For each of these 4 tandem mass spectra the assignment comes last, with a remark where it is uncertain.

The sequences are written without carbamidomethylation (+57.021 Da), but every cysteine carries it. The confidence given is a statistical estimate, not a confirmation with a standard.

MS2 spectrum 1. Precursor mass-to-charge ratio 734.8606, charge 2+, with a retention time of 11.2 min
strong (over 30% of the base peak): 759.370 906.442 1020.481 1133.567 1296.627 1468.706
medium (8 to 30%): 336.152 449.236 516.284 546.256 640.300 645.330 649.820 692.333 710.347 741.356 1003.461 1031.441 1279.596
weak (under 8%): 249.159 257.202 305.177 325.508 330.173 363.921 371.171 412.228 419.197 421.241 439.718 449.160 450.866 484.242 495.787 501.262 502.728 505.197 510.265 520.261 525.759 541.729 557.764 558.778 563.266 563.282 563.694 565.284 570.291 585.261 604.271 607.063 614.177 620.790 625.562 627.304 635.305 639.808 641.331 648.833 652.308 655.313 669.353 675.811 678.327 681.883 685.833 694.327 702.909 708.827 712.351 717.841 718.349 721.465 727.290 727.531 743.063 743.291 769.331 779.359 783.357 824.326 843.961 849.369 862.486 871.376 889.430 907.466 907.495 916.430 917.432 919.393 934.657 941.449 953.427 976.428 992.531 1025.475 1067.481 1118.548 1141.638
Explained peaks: -
Candidates: unknown

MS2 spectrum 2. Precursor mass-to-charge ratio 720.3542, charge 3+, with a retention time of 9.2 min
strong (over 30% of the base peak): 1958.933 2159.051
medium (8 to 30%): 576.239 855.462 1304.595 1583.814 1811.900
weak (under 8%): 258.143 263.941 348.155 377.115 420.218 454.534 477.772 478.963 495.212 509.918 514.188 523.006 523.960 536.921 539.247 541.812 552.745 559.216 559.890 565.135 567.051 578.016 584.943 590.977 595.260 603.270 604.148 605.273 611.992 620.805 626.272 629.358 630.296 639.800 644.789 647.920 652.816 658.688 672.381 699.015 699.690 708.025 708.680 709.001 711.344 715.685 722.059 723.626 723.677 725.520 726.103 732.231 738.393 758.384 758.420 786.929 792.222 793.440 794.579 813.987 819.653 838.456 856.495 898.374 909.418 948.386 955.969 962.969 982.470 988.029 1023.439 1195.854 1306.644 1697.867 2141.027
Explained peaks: -
Candidates: unidentified

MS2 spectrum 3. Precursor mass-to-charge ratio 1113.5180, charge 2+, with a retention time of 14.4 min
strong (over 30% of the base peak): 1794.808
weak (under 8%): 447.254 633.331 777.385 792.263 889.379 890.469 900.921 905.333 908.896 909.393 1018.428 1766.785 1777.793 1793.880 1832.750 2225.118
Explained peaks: -
Candidates: no reliable match

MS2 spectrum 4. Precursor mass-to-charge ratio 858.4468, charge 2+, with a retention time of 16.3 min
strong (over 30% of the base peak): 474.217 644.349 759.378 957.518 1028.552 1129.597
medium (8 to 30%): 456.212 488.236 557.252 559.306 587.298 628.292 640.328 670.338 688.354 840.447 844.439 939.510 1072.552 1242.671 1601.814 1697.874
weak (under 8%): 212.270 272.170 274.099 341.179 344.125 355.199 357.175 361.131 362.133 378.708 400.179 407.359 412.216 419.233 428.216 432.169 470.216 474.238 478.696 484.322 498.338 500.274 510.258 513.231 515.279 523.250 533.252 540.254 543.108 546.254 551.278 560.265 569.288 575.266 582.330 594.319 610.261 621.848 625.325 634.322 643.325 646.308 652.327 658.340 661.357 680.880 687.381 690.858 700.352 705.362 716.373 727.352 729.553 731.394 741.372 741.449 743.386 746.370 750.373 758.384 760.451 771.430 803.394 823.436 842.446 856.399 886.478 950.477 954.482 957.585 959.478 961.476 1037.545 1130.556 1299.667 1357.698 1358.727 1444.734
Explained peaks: -
Candidates: unassigned

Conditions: Origin (species): Homo sapiens. Cleavage enzyme: trypsin. Fragment spectra were generated by CID and measured on timsTOF Pro.